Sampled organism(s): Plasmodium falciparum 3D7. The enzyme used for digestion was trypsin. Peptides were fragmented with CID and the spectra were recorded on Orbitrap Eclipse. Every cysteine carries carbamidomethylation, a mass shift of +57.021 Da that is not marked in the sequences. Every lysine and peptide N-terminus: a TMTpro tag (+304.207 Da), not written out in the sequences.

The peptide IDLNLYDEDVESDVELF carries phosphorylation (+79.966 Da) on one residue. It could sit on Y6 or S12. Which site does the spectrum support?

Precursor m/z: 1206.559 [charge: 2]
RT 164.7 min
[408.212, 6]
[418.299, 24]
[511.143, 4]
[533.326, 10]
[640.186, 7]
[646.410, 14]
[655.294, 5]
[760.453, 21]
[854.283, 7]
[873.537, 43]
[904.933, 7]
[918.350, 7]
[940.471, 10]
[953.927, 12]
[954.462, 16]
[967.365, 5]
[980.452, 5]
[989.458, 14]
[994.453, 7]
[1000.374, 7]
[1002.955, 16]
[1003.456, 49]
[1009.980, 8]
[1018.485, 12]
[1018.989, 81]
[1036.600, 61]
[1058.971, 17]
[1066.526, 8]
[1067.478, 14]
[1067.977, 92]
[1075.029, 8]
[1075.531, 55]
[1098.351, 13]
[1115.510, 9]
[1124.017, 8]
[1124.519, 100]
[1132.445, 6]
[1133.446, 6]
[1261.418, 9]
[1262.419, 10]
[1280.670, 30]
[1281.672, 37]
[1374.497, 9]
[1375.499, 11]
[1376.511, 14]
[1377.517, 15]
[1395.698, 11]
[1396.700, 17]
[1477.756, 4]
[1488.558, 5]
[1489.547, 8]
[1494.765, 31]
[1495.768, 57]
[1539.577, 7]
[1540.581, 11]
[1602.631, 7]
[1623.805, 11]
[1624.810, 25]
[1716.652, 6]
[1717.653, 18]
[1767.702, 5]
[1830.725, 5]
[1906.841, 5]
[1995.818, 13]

The modification must be on S12, not on Y6, to fit b6 at 1036.600, b8 at 1280.670 and b10 at 1494.765. IDLNLYDEDVES[Phospho]DVELF, modified at S12.

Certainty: 99%
What each peak is: 408.212 y3; 418.299 b1; 511.143 internal DVES[Phospho]; 533.326 b2; 646.410 b3; 760.453 b4; 873.537 b5; 918.350 y7; 1036.600 b6; 1132.445 y9; 1133.446 y9 M+1; 1280.670 b8; 1281.672 b8 M+1; 1376.511 y11; 1377.517 y11 M+1; 1395.698 b9; 1396.700 b9 M+1; 1494.765 b10; 1539.577 y12; 1540.581 y12 M+1; 1623.805 b11